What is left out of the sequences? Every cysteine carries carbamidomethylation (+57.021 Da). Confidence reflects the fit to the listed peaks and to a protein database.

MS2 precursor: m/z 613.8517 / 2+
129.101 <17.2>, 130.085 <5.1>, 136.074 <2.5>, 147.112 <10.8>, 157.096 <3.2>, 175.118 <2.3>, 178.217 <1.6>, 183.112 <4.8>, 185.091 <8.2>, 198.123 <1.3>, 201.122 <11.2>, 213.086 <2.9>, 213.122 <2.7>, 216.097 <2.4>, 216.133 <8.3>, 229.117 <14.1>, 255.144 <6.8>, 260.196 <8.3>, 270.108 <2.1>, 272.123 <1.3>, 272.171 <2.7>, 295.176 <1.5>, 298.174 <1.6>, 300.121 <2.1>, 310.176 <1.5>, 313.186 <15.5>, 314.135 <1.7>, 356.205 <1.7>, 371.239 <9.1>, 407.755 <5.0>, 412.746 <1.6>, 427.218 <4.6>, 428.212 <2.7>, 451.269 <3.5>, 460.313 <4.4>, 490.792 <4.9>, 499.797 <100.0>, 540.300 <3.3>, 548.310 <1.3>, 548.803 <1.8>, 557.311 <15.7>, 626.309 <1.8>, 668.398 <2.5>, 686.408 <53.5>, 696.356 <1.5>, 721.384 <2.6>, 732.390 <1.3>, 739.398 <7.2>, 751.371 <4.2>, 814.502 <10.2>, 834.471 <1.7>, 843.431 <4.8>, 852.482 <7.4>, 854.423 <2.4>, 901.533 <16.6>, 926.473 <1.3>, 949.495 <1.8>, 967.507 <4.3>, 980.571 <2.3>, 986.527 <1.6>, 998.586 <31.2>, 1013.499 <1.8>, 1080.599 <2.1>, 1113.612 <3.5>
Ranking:
#1 IDPSKPESILK (almost certain)
PTMs: none | Error: -2.4 ppm | Bond coverage: 9 of 10 | Source protein: LRP chaperone MESD (MESD, Q14696) | Protein's organism: Homo sapiens | Neutral mass: 1225.689 Da | Order taken from the database: P6-E7
Peak identities: 129.10 (y1-H2O) | 130.09 (y1-NH3) | 147.11 (y1) | 157.10 (int PS-CO) | 185.09 (int PS) | 198.12 (int SK-H2O) | 201.12 (a2) | 213.09 (int DP) | 216.13 (int SK) | 229.12 (b2) | 260.20 (y2) | 295.18 (int PSK-H2O) | 298.17 (a3) | 300.12 (int DPS) | 313.19 (int PSK) | 314.14 (int PES) | 407.76 (y7++) | 427.22 (int PESI) | 428.21 (int DPSK) | 451.27 (y8++) | 460.31 (y4) | 490.79 (y9-H2O++) | 499.80 (y9++) | 540.30 (int PESIL) | 548.31 (y10-H2O++) | 557.31 (y10++) | 626.31 (int PSKPES) | 668.40 (y6-H2O) | 686.41 (y6) | 814.50 (y7) | 854.42 (b8) | 901.53 (y8) | 949.50 (b9-H2O) | 967.51 (b9) | 980.57 (y9-H2O) | 998.59 (y9) | 1080.60 (b10) | 1113.61 (y10)

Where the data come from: The origin of the sample is Homo sapiens. For digestion, trypsin was used. Acquired on Orbitrap Fusion Lumos.